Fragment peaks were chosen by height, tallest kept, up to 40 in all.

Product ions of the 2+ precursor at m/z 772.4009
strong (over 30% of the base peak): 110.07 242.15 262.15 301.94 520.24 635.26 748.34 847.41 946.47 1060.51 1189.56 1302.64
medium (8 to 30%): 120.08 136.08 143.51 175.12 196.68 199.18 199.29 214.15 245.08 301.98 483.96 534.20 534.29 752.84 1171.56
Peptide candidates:
  GAILENVVLDEESR - 99%
Elemental formula: C65H110N18O25 | Calculated mass: 1542.7890 Da | Mass error: -1.1 ppm | Backbone bonds with an ion: 10 of 13
Annotated peaks: 175.12 y1, 214.15 a3, 242.15 b3, 245.08 int DE, 262.15 y2, 520.24 y4, 635.26 y5, 748.34 y6, 847.41 y7, 946.47 y8, 1060.51 y9, 1171.56 y10-H2O, 1189.56 y10, 1302.64 y11

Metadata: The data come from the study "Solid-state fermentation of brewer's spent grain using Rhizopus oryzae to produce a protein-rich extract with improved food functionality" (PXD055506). Species listed for the study: Hordeum vulgare and Rhizopus arrhizus. Proteins extracted in iST PreOmics Lyse buffer with focused ultrasonication, digested with the iST PreOmics kit; LC-MS/MS on a Q Exactive HF. Conditions of this sample: treatment: solid-state fermentation with Rhizopus oryzae. The protease used was trypsin. The spectra come from Q Exactive HF, and fragmentation was by HCD.